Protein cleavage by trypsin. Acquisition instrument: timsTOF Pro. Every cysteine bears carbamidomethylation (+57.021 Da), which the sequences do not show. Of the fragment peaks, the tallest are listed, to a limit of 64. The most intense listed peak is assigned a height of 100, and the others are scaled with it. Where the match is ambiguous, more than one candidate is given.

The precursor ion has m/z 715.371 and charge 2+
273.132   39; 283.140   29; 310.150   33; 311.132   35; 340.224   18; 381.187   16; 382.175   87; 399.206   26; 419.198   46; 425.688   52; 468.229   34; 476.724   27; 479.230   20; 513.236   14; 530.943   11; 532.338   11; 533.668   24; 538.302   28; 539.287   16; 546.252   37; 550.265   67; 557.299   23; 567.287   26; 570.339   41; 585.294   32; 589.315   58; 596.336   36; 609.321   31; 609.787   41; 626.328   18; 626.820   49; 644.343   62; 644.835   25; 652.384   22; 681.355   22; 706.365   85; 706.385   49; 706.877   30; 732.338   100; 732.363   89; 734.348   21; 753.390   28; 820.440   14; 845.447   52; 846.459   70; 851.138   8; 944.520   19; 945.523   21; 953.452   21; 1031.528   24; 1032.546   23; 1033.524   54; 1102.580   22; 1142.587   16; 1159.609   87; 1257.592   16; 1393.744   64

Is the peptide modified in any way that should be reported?
None to report.

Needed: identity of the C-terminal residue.
Arginine, i.e. R.

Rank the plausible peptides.
AAQGASVISVQENR
Certainty: 0.99

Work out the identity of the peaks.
[(310.15, "b4-H2O"), (311.13, "b4-NH3"), (381.19, "b5-H2O"), (382.18, "b5-NH3"), (399.21, "b5"), (468.23, "b6-H2O"), (546.25, "y4"), (567.29, "b7-H2O"), (585.29, "b7"), (644.34, "y12^2"), (681.36, "b8-NH3"), (706.37, "p-H2O^2"), (732.36, "y6"), (845.45, "y7"), (944.52, "y8"), (945.52, "y8 isotope"), (1031.53, "y9"), (1102.58, "y10"), (1142.59, "y11-NH3"), (1159.61, "y11")]

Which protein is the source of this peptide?
Probable branched-chain-amino-acid aminotransferase (CCNA_01818, A0A0H3CAD9), residues 129 to 142.

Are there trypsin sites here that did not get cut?
No missed cleavages.